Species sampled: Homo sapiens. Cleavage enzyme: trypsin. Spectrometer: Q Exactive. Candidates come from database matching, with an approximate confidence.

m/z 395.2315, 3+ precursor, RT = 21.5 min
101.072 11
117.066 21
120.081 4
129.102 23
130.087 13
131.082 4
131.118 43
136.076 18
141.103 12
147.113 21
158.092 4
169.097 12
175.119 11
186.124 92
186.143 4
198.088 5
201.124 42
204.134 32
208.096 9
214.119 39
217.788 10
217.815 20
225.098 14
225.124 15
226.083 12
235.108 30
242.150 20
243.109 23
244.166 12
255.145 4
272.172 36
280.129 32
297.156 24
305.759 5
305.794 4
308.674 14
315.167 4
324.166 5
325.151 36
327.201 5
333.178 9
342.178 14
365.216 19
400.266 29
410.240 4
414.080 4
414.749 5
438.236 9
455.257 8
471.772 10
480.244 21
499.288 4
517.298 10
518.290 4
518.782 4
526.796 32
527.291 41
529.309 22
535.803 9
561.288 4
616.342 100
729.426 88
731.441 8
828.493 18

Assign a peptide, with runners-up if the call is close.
{"IQNVLSEKPR": "99%"}

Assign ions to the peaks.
{"Imm-Q": 101.07, "y1-NH3": 158.09, "y1": 175.12, "internal-NV-CO": 186.12, "internal-LS": 201.12, "internal-NV": 214.12, "b2-NH3": 225.12, "b2": 242.15, "internal-QN": 243.11, "y2-NH3": 255.15, "y2": 272.17, "y5^2+": 308.67, "internal-NVL": 327.20, "internal-QNV": 342.18, "y6^2+": 365.22, "y3": 400.27, "y7^2+": 414.75, "b4-NH3": 438.24, "b4": 455.26, "y8^2+": 471.77, "y9-H2O^2+": 526.80, "y9-NH3^2+": 527.29, "y4": 529.31, "y9^2+": 535.80, "y5": 616.34, "y6": 729.43, "y7": 828.49}

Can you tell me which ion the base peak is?
m/z 616.342 is due to y5, that is, the last 5 residues (SEKPR), charge 1+.